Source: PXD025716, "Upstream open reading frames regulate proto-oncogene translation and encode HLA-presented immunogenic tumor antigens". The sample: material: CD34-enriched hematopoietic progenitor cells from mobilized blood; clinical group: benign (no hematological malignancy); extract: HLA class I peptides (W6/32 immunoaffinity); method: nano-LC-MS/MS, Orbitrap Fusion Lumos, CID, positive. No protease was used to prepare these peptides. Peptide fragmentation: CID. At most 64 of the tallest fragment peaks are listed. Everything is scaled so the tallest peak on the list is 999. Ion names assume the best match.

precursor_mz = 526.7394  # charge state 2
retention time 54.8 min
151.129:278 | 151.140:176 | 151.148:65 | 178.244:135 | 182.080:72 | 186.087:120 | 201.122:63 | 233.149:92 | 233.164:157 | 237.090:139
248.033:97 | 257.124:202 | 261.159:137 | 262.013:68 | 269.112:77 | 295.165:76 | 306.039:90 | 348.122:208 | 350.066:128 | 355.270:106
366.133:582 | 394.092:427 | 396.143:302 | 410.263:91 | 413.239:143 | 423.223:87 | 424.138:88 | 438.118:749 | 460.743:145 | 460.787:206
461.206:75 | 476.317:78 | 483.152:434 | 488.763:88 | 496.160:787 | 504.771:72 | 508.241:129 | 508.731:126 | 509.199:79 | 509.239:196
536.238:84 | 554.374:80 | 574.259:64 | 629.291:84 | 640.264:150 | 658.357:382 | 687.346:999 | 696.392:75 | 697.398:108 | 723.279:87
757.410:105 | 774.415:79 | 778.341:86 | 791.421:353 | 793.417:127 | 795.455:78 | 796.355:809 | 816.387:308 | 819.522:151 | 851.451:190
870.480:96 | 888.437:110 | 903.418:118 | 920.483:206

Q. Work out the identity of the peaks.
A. 186.087: b2; 237.090: y2; 257.124: b3; 348.122: y3-H2O; 366.133: y3; 461.206: y4-H2O; 536.238: y5; 574.259: b6; 687.346: b7; 778.341: y7-H2O; 796.355: y7; 816.387: b8; 903.418: b9

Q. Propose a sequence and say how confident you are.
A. NAAPYGIESM (99%)

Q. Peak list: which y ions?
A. y2, y3, y5 and y7.

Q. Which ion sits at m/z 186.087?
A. The peak at m/z 186.087 is the ion b2, which here means the first 2 residues (NA), charge 1+.

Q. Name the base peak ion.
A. m/z 687.346: b7, the first 7 residues (NAAPYGI), charge 1+.

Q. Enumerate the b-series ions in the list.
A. b2, b3, b6, b7, b8 and b9.